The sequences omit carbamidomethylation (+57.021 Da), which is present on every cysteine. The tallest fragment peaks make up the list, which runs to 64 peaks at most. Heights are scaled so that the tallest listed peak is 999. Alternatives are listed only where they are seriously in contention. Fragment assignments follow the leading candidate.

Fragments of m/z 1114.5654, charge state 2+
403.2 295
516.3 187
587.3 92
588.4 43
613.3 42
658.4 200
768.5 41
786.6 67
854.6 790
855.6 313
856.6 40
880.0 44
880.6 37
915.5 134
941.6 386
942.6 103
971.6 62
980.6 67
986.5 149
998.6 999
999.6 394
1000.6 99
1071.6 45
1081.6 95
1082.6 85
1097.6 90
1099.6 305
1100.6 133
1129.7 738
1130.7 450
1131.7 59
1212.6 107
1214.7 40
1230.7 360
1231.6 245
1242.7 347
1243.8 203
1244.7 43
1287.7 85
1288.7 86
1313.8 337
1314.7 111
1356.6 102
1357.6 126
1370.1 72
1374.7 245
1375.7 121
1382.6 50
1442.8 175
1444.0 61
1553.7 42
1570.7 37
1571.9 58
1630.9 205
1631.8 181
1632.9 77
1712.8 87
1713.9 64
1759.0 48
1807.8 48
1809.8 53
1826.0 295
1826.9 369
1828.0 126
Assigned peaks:
403.2: y3+
516.3: y4+
587.3: y5+
658.4: y6+
854.6: y8+
941.6: y9+
998.6: y10+
1129.7: y11+
1242.7: y12+
1313.8: y13+
1442.8: y14+
1630.9: y16+
1759.0: y17+
880.0: y17++
786.6: b8+
915.5: b9+
986.5: b10+
1099.6: b11+
1230.7: b12+
1287.7: b13+
1374.7: b14+
1570.7: b16+
1712.8: b18+
1826.0: b19+
980.6: y10-H2O+
768.5: b8-H2O+
1081.6: b11-H2O+
1212.6: b12-H2O+
1356.6: b14-H2O+
1357.6: b14-NH3+
1553.7: b16-NH3+
1071.6: a11+
588.4: y5+ isotope
855.6: y8+ isotope
942.6: y9+ isotope
999.6: y10+ isotope
1100.6: b11+ isotope
1130.7: y11+ isotope
1231.6: b12+ isotope
1243.8: y12+ isotope
1288.7: b13+ isotope
1314.7: y13+ isotope
1375.7: b14+ isotope
1444.0: y14+ isotope
1631.8: y16+ isotope
1713.9: b18+ isotope
1826.9: b19+ isotope
Putative peptide: LGDLAQGMEALMGSPVAALPMR
Posterior probability: 99%
Mods: none | Molecular formula: C95H162N26O29S3 | Precursor error: -0.0 ppm | Share of listed intensity explained: 90% | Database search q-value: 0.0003 | Protein: DUF1641 domain-containing protein (BAE27_04930, A0A1E7YP67) | Position in protein: 24-45

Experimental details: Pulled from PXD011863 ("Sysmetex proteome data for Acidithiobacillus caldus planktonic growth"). Organism of origin: Acidithiobacillus caldus. The enzyme used for digestion was trypsin. The data come from LTQ Orbitrap Elite. Fragment masses are of low resolution, good to about 0.5 m/z.